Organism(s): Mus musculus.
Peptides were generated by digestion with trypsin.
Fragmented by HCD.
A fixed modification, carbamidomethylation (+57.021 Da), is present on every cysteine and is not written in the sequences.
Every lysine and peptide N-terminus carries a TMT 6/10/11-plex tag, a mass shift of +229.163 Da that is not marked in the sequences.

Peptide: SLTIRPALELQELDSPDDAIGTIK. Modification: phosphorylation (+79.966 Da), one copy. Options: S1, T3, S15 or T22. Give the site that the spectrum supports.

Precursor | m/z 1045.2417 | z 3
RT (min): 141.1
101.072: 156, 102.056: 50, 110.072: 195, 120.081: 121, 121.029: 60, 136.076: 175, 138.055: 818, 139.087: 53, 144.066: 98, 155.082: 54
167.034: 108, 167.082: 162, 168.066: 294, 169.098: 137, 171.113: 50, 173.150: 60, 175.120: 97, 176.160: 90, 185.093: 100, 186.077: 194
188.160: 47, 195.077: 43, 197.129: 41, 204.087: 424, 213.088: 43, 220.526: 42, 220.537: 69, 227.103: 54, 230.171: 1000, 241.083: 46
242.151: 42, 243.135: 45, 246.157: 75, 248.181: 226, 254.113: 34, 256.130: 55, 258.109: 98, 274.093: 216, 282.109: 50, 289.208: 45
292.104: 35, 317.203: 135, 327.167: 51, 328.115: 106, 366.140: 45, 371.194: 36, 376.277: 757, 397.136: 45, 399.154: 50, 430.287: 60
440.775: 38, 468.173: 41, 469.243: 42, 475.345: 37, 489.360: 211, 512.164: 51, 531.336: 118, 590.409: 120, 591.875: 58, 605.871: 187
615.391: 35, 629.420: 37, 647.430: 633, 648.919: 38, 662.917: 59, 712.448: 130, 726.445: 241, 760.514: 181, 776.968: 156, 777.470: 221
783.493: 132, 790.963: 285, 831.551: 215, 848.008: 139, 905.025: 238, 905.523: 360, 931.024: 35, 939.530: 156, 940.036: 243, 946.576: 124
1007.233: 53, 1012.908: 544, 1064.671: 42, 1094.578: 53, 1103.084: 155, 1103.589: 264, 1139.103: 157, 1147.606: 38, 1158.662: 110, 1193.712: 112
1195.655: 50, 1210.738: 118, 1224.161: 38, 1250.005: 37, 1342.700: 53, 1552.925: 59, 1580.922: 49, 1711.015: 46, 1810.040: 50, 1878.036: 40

The ions y4 at 647.430, y5 at 760.514 and y6 at 831.551 fit S15 and not T22. Compatible with b11²⁺ at 726.445, b12²⁺ at 790.963 and b14²⁺ at 905.025: S15. Not compatible: T3. Checked against b11²⁺ at 726.445, b12²⁺ at 790.963 and b14²⁺ at 905.025: S15 fits, no fit for S1. Localized to S15: SLTIRPALELQELDS(+79.97)PDDAIGTIK.

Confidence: 0.99
Annotation: 101.07 [Imm-Q] | 102.06 [Imm-E] | 230.17 [tag ion] | 242.15 [internal AIG] | 289.21 [a1] | 317.20 [b1] | 328.12 [internal PDD] | 371.19 [internal ELQ] | 376.28 [y1] | 399.15 [internal PDDA] | 430.29 [b2] | 440.78 [b6-NH3²⁺] | 489.36 [y2] | 531.34 [b3] | 590.41 [y3] | 605.87 [b9²⁺] | 629.42 [y4-H2O] | 647.43 [y4] | 726.45 [b11²⁺] | 760.51 [y5] | 783.49 [b5-NH3] | 790.96 [b12²⁺] | 831.55 [y6] | 905.03 [b14²⁺] | 905.52 [b14²⁺ 13C] | 939.53 [b15-H3PO4²⁺] | 940.04 [b15-H3PO4²⁺ 13C] | 946.58 [y7] | 1064.67 [b8-NH3] | 1103.08 [b18-H3PO4²⁺] | 1103.59 [b18-H3PO4²⁺ 13C] | 1158.66 [y9] | 1193.71 [b9-NH3] | 1210.74 [b9] | 1342.70 [y11-H3PO4] | 1552.93 [a12] | 1580.92 [b12]